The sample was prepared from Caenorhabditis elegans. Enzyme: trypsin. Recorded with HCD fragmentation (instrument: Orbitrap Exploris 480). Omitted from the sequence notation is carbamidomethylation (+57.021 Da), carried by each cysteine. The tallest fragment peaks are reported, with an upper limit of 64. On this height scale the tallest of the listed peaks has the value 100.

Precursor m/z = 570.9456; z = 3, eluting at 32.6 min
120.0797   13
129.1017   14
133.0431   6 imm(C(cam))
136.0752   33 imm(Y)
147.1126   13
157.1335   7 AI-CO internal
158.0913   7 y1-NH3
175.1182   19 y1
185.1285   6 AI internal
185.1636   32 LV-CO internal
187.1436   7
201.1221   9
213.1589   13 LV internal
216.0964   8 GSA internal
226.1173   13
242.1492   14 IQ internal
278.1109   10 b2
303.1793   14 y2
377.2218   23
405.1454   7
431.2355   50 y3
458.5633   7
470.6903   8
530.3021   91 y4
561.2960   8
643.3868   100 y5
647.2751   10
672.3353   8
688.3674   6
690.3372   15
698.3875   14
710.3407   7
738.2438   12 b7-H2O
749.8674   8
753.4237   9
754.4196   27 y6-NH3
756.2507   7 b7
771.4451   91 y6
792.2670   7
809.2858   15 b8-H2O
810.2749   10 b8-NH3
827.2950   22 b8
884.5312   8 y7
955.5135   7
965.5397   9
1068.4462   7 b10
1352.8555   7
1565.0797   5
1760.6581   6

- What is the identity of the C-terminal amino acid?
  Arginine (R).

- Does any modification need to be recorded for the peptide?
  None to report.

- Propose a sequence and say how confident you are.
  YNCSSGSAIQLVQQR
Confidence: high